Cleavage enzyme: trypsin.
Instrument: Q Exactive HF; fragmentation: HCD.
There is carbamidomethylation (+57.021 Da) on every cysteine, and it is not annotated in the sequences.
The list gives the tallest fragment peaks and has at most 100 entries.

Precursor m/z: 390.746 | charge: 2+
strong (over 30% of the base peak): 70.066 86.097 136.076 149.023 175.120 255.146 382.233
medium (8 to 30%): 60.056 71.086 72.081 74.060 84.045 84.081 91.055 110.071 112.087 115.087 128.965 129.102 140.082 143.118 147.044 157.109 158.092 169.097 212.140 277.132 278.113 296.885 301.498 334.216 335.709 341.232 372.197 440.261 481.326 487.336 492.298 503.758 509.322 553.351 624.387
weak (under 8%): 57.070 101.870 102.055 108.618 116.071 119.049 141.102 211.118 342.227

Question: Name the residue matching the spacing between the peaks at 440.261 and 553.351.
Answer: Gap: 113.090 | Match: leucine or isoleucine (L/I) | Residue mass: 113.084

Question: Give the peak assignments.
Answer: 175.120 [y1 +R], 440.261 [y4 +PAP], 553.351 [y5 +L], 624.387 [y6 +A], 341.232 [b3 +RAL], 509.322 [b5 +PA], 157.109 [y1-H2O], 158.092 [y1-NH3], 255.146 [y2-NH3], 211.118 [b2-NH3], 492.298 [b5-NH3], 481.326 [a5], 382.233 [prec-NH3²⁺], 141.102 [int PA-CO], 169.097 [int PA], 70.066 [imm(P)], 86.097 [imm(L/I)], 112.087 [imm(R-NH3)]

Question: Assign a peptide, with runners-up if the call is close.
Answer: RALPAPR
Posterior probability: 0.99
Other possibilities: none

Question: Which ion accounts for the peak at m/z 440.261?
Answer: The ion y4 gives the peak at m/z 440.261; it corresponds to the last 4 residues (PAPR), charge 1+.